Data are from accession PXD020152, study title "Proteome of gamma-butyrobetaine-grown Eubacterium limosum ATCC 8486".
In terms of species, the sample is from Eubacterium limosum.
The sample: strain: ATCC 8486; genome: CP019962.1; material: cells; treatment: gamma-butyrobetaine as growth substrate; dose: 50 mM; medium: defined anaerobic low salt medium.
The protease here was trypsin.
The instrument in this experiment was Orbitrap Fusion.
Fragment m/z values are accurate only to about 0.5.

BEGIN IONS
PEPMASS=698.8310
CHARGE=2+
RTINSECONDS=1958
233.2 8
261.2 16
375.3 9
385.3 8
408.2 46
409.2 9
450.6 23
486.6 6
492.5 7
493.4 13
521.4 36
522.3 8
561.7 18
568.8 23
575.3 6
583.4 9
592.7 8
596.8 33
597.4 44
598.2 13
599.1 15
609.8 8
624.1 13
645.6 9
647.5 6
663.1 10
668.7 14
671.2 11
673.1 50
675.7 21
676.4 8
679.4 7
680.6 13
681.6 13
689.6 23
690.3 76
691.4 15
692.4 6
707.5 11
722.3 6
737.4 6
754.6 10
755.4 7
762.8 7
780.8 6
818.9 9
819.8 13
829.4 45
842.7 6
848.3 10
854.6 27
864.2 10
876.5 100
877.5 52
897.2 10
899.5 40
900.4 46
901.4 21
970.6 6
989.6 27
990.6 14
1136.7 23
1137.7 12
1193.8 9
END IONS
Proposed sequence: MEFIWN[+0.9840]TVAER
Confidence in the match: 0.98
Next best: none
Molecular formula: C63H93N15O19S | Theoretical neutral mass: 1395.6493 Da | Precursor mass error: -1.3 ppm | Bond coverage: 6 of 10 | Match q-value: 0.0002
Ions assigned: 233.2 [a2], 261.2 [b2], 375.3 [y3], 408.2 [b3], 409.2 [b3 iso1], 493.4 [a4], 521.4 [b4], 522.3 [b4 iso1], 568.8 [y9^2], 575.3 [y5], 679.4 [a5], 707.5 [b5], 876.5 [y7], 877.5 [y7 iso1], 989.6 [y8], 990.6 [y8 iso1], 1136.7 [y9], 1137.7 [y9 iso1]